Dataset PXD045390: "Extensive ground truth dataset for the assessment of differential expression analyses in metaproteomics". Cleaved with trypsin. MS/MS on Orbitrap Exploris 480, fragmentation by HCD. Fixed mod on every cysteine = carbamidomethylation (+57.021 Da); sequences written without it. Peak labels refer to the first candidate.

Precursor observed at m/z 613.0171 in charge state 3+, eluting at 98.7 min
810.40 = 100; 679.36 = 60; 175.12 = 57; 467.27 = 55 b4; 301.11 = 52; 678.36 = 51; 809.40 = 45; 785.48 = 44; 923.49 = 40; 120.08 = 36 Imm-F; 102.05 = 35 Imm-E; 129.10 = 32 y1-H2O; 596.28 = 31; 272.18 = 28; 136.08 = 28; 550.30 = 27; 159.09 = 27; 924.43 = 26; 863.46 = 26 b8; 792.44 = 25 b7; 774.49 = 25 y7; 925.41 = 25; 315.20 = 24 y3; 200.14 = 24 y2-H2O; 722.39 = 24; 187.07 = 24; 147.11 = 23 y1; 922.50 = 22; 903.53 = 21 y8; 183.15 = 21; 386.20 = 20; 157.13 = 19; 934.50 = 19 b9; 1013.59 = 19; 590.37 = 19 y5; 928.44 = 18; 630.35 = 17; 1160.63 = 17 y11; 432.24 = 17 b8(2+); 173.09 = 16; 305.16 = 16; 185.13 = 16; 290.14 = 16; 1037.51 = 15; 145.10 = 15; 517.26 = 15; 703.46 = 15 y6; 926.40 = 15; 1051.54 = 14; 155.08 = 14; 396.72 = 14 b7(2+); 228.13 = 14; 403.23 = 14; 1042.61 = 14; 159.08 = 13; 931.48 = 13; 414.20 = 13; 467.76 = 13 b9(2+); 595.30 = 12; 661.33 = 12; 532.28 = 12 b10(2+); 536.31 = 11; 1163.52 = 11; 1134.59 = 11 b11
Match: RPVNPIDAAEALFKPAK (90%); RPVNPLDAAEALFKPAK (5%)
Chemical formula: C84H137N23O23
Calculated monoisotopic mass: 1836.0258 Da
Error: +2.0 ppm
Intensity explained: 29%
Cleavages seen: 10 of 16
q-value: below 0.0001
Looks chimeric with: ADNLMQFIDR [z=2] - y1 175.12, b2 187.07, y2 290.14, b3 301.11, y3 403.23, b4 414.20, y4 550.30, y5 678.36, y6 809.40